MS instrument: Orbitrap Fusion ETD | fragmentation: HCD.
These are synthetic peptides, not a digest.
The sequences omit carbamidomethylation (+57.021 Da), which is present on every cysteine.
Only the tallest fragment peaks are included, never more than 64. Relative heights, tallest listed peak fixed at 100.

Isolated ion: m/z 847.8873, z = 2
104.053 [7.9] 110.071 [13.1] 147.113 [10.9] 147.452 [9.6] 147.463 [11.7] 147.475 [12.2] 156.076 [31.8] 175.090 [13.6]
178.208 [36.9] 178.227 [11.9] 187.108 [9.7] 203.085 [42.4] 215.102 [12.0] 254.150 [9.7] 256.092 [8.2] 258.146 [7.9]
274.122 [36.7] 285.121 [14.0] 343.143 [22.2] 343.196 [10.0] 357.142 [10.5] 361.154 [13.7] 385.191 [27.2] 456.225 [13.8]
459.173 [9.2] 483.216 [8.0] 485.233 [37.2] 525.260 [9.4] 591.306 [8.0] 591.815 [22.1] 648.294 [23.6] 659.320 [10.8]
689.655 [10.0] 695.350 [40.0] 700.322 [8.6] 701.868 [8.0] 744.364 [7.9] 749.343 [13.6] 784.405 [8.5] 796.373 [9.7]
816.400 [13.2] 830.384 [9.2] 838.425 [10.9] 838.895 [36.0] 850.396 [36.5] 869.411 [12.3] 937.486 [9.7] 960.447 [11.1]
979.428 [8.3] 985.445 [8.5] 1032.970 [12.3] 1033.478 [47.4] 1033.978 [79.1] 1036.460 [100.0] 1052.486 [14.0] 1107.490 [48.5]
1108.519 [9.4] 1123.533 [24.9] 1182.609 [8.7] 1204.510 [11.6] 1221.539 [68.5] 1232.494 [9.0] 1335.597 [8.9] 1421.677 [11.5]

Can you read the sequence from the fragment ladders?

The 2+ precursor at m/z 847.8873 corresponds to a neutral mass of 1693.760 Da.

The y ladder begins at 19.018 (water plus a proton) and is read from the C-terminus:
y1 156.076: +137.058 = H
y2 285.121: +129.045 = E
y4 485.233: +200.112 = a mass that would fit L/I + S, or T + V
y5 648.294: +163.061 = Y
y6 749.343: +101.049 = T
y7 850.396: +101.053 = T
y8 979.428: +129.032 = E
y9 1036.460: +57.032 = G
y10 1107.490: +71.030 = A
y11 1221.539: +114.049 = N
The last y ion falls 473.23 short of MH+, which corresponds to a gap, left open

Here is the b series, read from the N-terminus and starting from a proton (1.007):
b2 203.085: +202.078 = a mass that would fit A + M, or D + S, or T + T
b3 274.122: +71.037 = A
b4 361.154: +87.032 = S
b? 659.320: +298.166 = a gap, left open

Joining the ladders at b 361.154 and y 1221.539: 113.08 = L/I

These steps get as far as [202.078 Da]ASLNAGETTY[200.112 Da]EH, leaving the gaps open. Leu and Ile weigh the same, so both are written L.

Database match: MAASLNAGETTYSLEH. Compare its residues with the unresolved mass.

The gap of 202.078 is MA, calculated 202.078.
The gap of 200.112 is SL, calculated 200.116.
Whole peptide: calculated 1693.762 Da, measured 1693.760.

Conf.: almost certain
Assigned peaks: imm(M) (104.053) | imm(H) (110.071) | y1 (156.076) | a2 (175.090) | b2 (203.085) | b3 (274.122) | y2 (285.121) | b4-H2O (343.143) | internal AASL (343.196) | b4 (361.154) | b5-H2O (456.225) | y4 (485.233) | y5 (648.294) | b7 (659.320) | y6 (749.343) | precursor-H2O(2+) (838.895) | y7 (850.396) | y8 (979.428) | y9 (1036.460) | y10 (1107.490) | y11-NH3 (1204.510) | y11 (1221.539) | y13 (1421.677)